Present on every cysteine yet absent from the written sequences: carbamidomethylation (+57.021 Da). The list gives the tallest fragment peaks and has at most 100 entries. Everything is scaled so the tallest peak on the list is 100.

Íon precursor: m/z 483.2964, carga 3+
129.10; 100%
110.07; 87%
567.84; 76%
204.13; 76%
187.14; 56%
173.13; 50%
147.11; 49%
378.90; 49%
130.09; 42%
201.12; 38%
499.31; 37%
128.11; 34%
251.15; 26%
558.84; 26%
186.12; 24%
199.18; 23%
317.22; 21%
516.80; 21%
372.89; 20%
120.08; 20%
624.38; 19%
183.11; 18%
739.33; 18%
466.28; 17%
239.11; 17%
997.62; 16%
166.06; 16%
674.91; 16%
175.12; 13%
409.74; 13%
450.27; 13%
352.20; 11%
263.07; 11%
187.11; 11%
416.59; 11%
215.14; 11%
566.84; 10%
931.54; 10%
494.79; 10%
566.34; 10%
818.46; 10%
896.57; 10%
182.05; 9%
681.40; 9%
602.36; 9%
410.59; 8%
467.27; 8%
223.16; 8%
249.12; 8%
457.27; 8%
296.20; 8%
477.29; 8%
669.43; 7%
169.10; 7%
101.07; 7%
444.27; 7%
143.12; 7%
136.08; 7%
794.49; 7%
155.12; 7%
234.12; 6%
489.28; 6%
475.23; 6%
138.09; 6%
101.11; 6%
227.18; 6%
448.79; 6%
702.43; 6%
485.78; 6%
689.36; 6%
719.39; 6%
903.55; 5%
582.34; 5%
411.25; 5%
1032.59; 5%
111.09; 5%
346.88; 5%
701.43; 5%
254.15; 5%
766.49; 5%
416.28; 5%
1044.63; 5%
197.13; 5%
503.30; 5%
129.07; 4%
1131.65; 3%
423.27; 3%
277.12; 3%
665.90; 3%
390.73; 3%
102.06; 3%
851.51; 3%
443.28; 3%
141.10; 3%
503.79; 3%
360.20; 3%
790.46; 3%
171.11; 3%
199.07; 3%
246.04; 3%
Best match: VTIHTARPGVVIGK (99%)
Calculated monoisotopic mass: 1446.8671 Da; Precursor mass error: +0.2 ppm; Cleavages seen: 11 of 13; Protein: Small ribosomal subunit protein uS3 (rpsC, B6EPT1); Position in protein: 66-79; Protein's organism: Aliivibrio salmonicida; Residues the ladder does not order: A6-R7, P8-G9
Fragment annotation:
129.10  y1-H2O
110.07  imm H
567.84  y11 2+
204.13  y2
187.14  int. TI-CO
173.13  a2
147.11  y1
378.90  y11 3+
130.09  y1-NH3
201.12  b2
499.31  y10 2+
251.15  int. IH
558.84  y11-H2O 2+
186.12  y2-H2O
317.22  y3
516.80  b10 2+
624.38  y12 2+
183.11  b2-H2O
239.11  int. HT
997.62  y10
674.91  y13 2+
450.27  y13 3+
352.20  int. TIH
187.11  y2-NH3
416.59  y12 3+
215.14  int. TI
566.84  b11 2+ isotope
566.34  b11 2+
896.57  y9
467.27  b9 2+
223.16  int. IH-CO
296.20  b3-H2O
477.29  prec-H2O 3+
669.43  y7
143.12  int. IG-CO
101.11  imm K
448.79  y9 2+
1032.59  b10
254.15  int. PGV
416.28  y4
197.13  int. TI-H2O
1131.65  b11
665.90  y13-H2O 2+
171.11  int. IG

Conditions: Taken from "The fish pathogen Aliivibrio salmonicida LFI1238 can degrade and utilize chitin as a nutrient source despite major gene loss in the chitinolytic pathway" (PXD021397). The sample material stems from Aliivibrio salmonicida LFI1238. Recorded for this sample: strain: LFI1238; medium: minimal medium with 1% beta-chitin as sole carbon source; time: mid-exponential phase. Enzyme: trypsin. The mass spectrometer used was Q Exactive, with HCD as the fragmentation method.